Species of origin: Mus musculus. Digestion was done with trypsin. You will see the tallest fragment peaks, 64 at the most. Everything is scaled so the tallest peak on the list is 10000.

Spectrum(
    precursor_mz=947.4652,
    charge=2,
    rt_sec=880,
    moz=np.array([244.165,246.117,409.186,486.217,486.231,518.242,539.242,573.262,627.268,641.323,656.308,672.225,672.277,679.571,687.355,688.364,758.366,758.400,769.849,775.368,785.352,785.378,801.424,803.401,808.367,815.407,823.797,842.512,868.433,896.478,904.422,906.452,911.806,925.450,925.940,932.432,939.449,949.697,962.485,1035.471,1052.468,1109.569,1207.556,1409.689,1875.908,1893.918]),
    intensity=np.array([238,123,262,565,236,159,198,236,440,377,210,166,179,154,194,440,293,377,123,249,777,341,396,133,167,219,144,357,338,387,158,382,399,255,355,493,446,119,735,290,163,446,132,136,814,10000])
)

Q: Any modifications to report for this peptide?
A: Yes, the peptide bears carbamidomethylation on the N-terminus.

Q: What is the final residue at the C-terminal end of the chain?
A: Lysine, symbol K.

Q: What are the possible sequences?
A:
1) [Carbamidomethyl]-TPTEADIFFGADNTIPK - 85%
2) other - 15%

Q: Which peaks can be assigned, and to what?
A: 244.17 [y2], 486.22 [b4], 539.24 [b5-H2O], 672.28 [b6], 687.36 [y6], 758.40 [y7], 785.38 [b7], 815.41 [y8], 868.43 [y16++], 932.43 [b8], 962.49 [y9], 1109.57 [y10], 1207.56 [b11], 1893.92 [p]

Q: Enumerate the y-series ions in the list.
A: y2, y6, y7, y8, y9, y10 and y16.

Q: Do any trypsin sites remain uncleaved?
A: The peptide contains none.

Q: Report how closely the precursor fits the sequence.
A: Theoretical m/z = 947.4651, thus error = +0.1 ppm.

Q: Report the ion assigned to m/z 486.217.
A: m/z 486.217 represents b4, namely the first 4 residues (TPTE), charge 1+.